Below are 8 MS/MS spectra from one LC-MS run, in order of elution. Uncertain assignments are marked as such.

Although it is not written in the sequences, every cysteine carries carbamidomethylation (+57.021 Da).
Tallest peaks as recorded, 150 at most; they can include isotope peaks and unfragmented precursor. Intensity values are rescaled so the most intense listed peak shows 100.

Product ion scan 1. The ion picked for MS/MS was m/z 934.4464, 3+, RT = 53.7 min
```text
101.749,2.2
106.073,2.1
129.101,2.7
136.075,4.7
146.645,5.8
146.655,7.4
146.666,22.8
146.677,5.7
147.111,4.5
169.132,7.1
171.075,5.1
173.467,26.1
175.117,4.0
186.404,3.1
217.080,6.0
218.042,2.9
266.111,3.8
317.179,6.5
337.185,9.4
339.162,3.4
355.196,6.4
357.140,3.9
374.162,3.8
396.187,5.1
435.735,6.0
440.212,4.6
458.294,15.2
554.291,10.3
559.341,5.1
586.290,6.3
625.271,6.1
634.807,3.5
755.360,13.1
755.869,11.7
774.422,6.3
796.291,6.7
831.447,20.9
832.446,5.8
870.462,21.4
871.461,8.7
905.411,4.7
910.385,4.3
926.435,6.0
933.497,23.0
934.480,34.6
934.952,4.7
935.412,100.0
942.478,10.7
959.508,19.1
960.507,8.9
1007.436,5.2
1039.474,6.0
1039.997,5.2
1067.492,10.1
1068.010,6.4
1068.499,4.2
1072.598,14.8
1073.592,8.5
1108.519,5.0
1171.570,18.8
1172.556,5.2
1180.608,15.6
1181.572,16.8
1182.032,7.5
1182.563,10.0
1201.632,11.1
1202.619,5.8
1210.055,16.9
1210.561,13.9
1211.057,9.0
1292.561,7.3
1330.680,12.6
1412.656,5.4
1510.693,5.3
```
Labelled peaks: 129.10 y1-H2O+ | 147.11 y1+ | 266.11 b3-H2O+ | 317.18 y3+ | 339.16 internal PP[Oxidation]GA | 435.74 y9++ | 440.21 b5+ | 554.29 internal P[Oxidation]GPTGK | 586.29 y12++ | 755.36 y16++ | 755.87 y16++ isotope | 870.46 y9+ | 871.46 y9+ isotope | 926.44 y20++ | 1007.44 b11+ | 1067.49 y23++ | 1171.57 y12+ | 1172.56 y25-H2O++ | 1210.06 y26++ | 1210.56 y26++ isotope | 1211.06 y26++ 2nd isotope | 1292.56 b14+ | 1412.66 y15+
Interpretation: EGPVGPMGPQGPMGPP[Oxidation]GAP[Oxidation]GMP[Oxidation]GPTGKP[Oxidation]GK
How sure: very low

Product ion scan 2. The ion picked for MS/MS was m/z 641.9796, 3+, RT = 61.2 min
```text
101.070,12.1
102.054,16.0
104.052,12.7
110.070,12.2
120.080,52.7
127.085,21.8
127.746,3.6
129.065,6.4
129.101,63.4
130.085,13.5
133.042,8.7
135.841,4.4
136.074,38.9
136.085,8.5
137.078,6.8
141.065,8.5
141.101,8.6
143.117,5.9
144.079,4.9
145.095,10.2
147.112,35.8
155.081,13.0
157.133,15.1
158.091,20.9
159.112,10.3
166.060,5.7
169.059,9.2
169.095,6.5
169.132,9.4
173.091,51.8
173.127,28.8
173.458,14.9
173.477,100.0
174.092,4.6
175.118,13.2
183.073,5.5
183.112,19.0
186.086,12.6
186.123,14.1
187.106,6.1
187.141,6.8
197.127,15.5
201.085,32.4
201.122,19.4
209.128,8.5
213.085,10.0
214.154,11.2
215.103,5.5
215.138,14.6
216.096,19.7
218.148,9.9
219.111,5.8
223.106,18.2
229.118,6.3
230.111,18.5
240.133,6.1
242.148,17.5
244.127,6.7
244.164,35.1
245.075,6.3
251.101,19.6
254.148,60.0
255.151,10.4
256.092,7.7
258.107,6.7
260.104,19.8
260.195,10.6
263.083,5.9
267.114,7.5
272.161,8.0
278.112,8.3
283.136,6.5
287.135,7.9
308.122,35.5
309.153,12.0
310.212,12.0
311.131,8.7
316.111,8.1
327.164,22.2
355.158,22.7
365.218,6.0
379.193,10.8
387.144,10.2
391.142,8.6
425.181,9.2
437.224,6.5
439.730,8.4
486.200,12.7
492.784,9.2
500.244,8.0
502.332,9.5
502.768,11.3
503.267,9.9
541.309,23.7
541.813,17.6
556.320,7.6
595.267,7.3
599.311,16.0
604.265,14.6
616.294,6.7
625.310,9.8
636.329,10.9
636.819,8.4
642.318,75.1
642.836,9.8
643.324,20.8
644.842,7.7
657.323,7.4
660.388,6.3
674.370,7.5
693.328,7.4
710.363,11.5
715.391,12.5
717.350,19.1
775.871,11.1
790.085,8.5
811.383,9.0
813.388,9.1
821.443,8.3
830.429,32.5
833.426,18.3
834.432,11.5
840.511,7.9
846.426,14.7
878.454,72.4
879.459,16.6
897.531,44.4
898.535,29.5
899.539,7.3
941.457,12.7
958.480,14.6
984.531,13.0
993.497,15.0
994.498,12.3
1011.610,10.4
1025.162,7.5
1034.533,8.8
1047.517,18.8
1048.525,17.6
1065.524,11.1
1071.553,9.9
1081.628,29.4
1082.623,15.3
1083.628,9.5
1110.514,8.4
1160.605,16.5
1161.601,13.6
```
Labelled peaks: 101.07 imm Q | 102.05 a1+ | 104.05 imm M | 129.10 y1-H2O+ | 130.09 y1-NH3+ | 147.11 y1+ | 159.11 y3++ | 169.06 b2-H2O+ | 256.09 b3-H2O+ | 260.20 y2+ | 355.16 b4-H2O+ | 486.20 b5-H2O+ | 502.33 y5+ | 636.33 y12-NH3++ | 644.84 y12++ | 710.36 y13++ | 775.87 y14++ | 833.43 y8+ | 834.43 y8+ isotope | 1047.52 y10+ | 1048.53 y10+ isotope | 1160.61 y11+ | 1161.60 y11+ isotope
Interpretation: EGSVMMQIDVDTDKGGLK via the M+1 peak
How sure: high
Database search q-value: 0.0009; Order not fixed by the main ion series: E1-V4, D9-V10, D11-D13, K14-G15

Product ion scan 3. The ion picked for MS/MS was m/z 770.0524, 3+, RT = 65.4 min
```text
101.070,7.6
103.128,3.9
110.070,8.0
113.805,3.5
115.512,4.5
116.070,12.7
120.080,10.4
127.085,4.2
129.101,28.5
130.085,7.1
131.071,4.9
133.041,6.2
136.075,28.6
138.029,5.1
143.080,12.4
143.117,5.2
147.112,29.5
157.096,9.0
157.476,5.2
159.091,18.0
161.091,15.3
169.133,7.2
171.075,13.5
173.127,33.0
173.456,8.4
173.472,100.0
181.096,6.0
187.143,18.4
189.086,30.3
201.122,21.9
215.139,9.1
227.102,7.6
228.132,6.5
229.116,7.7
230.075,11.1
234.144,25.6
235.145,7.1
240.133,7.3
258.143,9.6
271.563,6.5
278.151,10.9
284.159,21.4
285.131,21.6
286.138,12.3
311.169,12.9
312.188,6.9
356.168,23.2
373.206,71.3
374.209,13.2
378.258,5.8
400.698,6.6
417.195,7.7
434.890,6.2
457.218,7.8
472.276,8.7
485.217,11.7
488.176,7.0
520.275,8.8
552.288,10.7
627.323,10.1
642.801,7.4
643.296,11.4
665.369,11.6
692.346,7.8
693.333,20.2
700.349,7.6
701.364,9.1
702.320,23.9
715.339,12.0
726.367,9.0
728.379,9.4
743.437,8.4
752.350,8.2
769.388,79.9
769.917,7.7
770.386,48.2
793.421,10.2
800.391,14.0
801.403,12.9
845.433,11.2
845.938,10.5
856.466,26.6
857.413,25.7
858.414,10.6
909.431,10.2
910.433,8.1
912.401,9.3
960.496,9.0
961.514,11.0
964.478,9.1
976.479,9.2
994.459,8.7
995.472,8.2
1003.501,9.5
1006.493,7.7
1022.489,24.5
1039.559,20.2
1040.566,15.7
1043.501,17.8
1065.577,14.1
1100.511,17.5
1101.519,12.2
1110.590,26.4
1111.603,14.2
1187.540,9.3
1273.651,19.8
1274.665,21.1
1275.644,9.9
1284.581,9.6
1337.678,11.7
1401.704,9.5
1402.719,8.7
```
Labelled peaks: 101.07 imm Q | 110.07 imm H | 129.10 y1-H2O+ | 130.09 y1-NH3+ | 136.08 imm Y | 147.11 y1+ | 161.09 a2+ | 171.08 b2-H2O+ | 189.09 b2+ | 278.15 y2+ | 284.16 b3-H2O+ | 417.20 b4+ | 701.36 y12++ | 994.46 y18-NH3++ | 1006.49 b19-NH3++ | 1039.56 y9+ | 1040.57 y9+ isotope | 1110.59 y10+ | 1111.60 y10+ isotope | 1273.65 y11+ | 1274.67 y11+ isotope | 1401.70 y12+ | 1402.72 y12+ isotope
Interpretation: STLDNSSTVQYAGNVHQLLMK via the M+2 peak
How sure: low
Runners-up: STLDN[Deamidated]SSTVQYAGNVHQLLMK via the M+1 peak (very low)
The 1 Da shift has two readings: isotope or deamidation.

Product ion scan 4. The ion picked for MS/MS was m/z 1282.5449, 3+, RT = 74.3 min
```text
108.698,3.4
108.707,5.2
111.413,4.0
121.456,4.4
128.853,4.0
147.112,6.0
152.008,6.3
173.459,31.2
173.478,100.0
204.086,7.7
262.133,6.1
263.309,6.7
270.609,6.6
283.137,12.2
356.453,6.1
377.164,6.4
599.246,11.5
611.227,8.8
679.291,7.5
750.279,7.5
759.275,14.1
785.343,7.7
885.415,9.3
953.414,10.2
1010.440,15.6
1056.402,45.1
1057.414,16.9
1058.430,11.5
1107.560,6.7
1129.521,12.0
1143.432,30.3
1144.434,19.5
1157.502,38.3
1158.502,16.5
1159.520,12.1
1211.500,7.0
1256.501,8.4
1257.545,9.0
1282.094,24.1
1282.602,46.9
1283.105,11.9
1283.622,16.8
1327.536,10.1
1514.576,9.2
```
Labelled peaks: 147.11 y1+ | 283.14 internal PGQ | 599.25 y4+ | 611.23 b6+ | 759.28 y5+ | 785.34 b16-NH3++ | 953.41 b10+ | 1010.44 b11+ | 1056.40 y8+ | 1057.41 y8+ isotope | 1143.43 y9+ | 1144.43 y9+ isotope | 1157.50 b12+ | 1158.50 b12+ isotope | 1256.50 y10+
Interpretation: AGQGHCITGAGFPGQFASEGVDDEEALSPEACYECK via the M+1 peak
How sure: high
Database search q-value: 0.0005; Order not fixed by the main ion series: A1-C6, I7-A10, P13-A26, P29-A31, Y33-C35

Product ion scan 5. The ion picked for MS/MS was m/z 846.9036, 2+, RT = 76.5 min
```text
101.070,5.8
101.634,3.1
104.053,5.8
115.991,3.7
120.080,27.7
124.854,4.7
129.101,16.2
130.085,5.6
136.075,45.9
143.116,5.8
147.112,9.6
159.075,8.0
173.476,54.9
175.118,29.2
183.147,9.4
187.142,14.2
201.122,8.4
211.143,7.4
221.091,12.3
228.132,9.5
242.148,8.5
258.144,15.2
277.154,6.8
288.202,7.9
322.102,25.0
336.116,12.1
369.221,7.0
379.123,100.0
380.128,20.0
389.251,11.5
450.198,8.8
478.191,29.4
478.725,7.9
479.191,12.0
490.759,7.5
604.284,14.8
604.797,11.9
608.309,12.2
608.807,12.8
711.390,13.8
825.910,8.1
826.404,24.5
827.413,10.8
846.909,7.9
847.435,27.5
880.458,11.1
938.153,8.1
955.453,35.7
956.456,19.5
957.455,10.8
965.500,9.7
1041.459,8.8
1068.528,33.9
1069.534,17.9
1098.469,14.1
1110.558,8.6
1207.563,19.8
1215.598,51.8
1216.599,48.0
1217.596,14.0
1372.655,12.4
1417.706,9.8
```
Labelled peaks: 101.07 imm Q | 120.08 imm F | 136.08 imm Y | 175.12 y1+ | 221.09 internal YG | 288.20 y2+ | 322.10 b2+ | 379.12 b3+ | 380.13 b3+ isotope | 389.25 y3+ | 450.20 a4+ | 478.19 b4+ | 479.19 b4+ isotope | 608.31 y10++ | 608.81 y10++ isotope | 711.39 y6+ | 826.40 y7+ | 827.41 y7+ isotope | 955.45 y8+ | 956.46 y8+ isotope | 957.46 y8+ 2nd isotope | 1068.53 y9+ | 1069.53 y9+ isotope | 1215.60 y10+ | 1216.60 y10+ isotope | 1217.60 y10+ 2nd isotope
Interpretation: [Carbamyl]-DYGVFLEDQGHTLR
How sure: moderate

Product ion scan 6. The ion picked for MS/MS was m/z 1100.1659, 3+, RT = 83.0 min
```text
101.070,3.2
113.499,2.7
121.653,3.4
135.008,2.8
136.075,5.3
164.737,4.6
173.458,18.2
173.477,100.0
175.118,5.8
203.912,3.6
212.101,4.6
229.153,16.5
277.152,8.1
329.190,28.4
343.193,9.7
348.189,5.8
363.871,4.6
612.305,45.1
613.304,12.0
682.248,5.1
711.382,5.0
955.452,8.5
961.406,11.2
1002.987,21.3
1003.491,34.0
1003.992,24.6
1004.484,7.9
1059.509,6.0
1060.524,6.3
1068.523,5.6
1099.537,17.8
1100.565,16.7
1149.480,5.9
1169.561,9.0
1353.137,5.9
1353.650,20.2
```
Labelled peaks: 101.07 imm Q | 136.08 imm Y | 175.12 y1+ | 329.19 y3+ | 343.19 internal QTL | 612.31 y6+ | 613.30 y6+ isotope | 1068.52 y10+ | 1169.56 y11+
Interpretation: VCGYNALGEGNYSDVIQCQTLEDVPGEPGR via the M+1 peak
How sure: low

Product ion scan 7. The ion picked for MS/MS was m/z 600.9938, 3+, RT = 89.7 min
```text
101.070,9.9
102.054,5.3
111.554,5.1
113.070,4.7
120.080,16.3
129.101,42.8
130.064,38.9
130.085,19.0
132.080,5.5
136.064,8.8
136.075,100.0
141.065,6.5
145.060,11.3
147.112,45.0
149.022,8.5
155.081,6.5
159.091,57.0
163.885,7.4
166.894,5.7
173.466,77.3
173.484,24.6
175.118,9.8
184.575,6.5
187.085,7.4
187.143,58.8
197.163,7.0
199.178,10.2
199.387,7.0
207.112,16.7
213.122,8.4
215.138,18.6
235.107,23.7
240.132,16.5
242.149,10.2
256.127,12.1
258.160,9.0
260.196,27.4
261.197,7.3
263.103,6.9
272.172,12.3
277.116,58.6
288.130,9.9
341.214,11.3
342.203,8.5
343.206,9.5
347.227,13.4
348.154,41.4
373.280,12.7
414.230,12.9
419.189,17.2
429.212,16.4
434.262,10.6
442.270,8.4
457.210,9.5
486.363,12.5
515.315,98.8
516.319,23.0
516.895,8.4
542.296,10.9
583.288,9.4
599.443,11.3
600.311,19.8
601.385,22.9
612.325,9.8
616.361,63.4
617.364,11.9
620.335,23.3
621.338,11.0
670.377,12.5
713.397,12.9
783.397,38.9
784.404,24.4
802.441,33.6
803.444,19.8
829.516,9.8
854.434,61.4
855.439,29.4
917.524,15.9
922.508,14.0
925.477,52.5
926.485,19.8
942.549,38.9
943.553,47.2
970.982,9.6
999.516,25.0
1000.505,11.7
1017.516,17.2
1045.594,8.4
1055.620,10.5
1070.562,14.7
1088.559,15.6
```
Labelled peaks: 102.05 imm E | 129.10 y1-H2O+ | 130.09 y1-NH3+ | 147.11 y1+ | 159.09 imm W | 242.15 internal IAG | 256.13 internal PSA | 258.16 y5++ | 260.20 y2+ | 261.20 y2+ isotope | 414.23 b3+ | 429.21 internal LEW | 515.32 y5+ | 516.32 y5+ isotope | 542.30 internal LEWI | 583.29 b4-NH3+ | 616.36 y6+ | 617.36 y6+ isotope | 713.40 b5+ | 802.44 y7+ | 803.44 y7+ isotope | 999.52 b9+ | 1000.51 y10-NH3+ | 1017.52 y10+ | 1070.56 y11-H2O+ | 1088.56 y11+
Interpretation: [Carbamyl]-KLEWIAGGTWTPSALK
How sure: moderate
Runners-up: K[Carbamyl]LEWIAGGTWTPSALK (very low)
The doubt is over which residue is modified.

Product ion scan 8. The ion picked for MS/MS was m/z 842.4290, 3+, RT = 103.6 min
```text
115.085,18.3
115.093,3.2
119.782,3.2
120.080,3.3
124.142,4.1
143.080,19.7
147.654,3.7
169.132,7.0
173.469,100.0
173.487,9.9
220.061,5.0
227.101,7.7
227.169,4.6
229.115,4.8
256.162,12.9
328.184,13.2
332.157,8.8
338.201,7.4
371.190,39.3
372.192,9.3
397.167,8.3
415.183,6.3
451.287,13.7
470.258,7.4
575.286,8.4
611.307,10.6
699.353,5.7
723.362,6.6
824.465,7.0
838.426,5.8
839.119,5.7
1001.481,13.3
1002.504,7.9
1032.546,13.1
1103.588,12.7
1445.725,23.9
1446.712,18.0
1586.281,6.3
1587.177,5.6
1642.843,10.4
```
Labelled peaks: 115.09 a1+ | 120.08 imm F | 143.08 b1+ | 256.16 b2+ | 328.18 internal LDV | 332.16 internal PYA | 371.19 b3+ | 372.19 b3+ isotope | 470.26 b4+ | 723.36 y12++ | 838.43 y7+ | 1001.48 y8+ | 1445.73 y12+
Interpretation: [Carbamyl]-VLDVPESTPVPYAIYQFTSVEK
How sure: low

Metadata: The sample comes from Labeo rohita. Sample details: material: intestine tissue; treatment: vehicle (PBS injection); time: 48 hours post infection. The proteins were cleaved with trypsin. Instrument and fragmentation method: Orbitrap Fusion, HCD.